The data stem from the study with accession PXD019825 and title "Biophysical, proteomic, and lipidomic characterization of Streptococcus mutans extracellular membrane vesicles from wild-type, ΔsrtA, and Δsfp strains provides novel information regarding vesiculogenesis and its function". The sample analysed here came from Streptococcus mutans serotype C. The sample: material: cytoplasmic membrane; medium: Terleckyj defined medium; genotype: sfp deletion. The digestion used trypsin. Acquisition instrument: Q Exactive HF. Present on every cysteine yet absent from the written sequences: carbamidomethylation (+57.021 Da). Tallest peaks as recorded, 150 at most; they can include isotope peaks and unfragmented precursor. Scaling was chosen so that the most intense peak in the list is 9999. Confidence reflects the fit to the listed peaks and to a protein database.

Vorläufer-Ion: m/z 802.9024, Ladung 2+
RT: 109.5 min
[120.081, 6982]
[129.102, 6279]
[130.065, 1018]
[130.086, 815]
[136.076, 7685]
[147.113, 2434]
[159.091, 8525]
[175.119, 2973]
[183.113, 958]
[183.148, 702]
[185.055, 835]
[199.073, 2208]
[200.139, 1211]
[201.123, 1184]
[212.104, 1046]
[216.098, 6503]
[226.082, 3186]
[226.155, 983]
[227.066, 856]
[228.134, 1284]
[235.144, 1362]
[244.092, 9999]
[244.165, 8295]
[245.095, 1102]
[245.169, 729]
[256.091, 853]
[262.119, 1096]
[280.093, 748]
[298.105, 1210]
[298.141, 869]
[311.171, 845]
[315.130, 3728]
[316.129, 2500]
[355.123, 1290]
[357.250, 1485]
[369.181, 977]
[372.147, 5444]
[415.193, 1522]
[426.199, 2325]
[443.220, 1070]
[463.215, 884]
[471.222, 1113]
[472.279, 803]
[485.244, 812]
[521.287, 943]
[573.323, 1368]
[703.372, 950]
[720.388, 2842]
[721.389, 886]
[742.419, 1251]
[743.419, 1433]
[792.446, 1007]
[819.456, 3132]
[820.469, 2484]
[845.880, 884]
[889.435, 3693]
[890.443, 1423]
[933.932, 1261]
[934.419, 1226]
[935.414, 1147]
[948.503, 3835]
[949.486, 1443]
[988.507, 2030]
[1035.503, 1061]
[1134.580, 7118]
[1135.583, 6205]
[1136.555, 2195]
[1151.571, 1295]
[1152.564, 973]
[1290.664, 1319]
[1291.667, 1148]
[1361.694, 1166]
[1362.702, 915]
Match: NEAGVWEVFTDLPK - 0.99
Monoisotopic mass: 1603.7882 Da | Precursor mass error: +1.3 ppm | Explained intensity: 66% | Backbone bonds with an ion: 12 of 13 | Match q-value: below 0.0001 | Organism: Streptococcus mutans | Neutral mass: 1603.790 Da
Peak identities: immonium F at 120.081; y1-18 at 129.102; y1-17 at 130.086; y1 at 147.113; immonium W at 159.091; a2 at 216.098; b2-18 at 226.082; y2-18 at 226.155; b2-17 at 227.066; int AGV at 228.134; b2 at 244.092; y2 at 244.165; b2 isotope at 245.095; y2 isotope at 245.169; b3-17 at 298.105; b3 at 315.130; int WE at 316.129; b4-17 at 355.123; y3 at 357.250; b4 at 372.147; int VWE at 415.193; int VFTD at 463.215; b5 at 471.222; y4 at 472.279; y5 at 573.323; y6-17 at 703.372; y6 at 720.388; y6 isotope at 721.389; y7 at 819.456; y8 at 948.503; y9 at 1134.580; y9 isotope at 1135.583; y11 at 1290.664; y11 isotope at 1291.667; y12 at 1361.694; y12 isotope at 1362.702